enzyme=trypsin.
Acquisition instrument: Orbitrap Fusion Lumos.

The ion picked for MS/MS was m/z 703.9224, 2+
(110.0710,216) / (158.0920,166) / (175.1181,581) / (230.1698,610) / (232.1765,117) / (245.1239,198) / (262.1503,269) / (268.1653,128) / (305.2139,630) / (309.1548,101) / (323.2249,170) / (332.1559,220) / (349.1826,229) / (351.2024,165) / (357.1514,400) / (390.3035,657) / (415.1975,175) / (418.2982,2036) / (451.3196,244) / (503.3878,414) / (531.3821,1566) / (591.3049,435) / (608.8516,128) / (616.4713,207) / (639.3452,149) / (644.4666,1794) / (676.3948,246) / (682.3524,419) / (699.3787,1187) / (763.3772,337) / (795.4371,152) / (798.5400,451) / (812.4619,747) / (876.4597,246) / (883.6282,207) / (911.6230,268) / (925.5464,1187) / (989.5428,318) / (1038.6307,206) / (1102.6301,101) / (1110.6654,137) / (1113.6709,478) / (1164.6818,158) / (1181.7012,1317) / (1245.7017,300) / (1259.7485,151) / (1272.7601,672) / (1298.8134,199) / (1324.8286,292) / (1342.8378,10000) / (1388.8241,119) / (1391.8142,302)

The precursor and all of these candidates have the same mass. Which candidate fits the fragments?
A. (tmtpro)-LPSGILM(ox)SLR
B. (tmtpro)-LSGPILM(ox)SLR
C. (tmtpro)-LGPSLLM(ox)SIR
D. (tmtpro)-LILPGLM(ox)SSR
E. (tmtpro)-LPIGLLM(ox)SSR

D

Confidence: 99%
Peak annotations: 158.0920 [y1-NH3] | 175.1181 [y1] | 245.1239 [y2-NH3] | 262.1503 [y2] | 268.1653 [int LPG] | 305.2139 [tag ion] | 332.1559 [y3-NH3] | 349.1826 [y3] | 390.3035 [a1] | 415.1975 [int PGLM(ox)] | 418.2982 [b1] | 503.3878 [a2] | 531.3821 [b2] | 616.4713 [a3] | 644.4666 [b3] | 699.3787 [y7-CH4SO] | 763.3772 [y7] | 798.5400 [b5] | 812.4619 [y8-CH4SO] | 876.4597 [y8] | 883.6282 [a6] | 911.6230 [b6] | 925.5464 [y9-CH4SO] | 989.5428 [y9]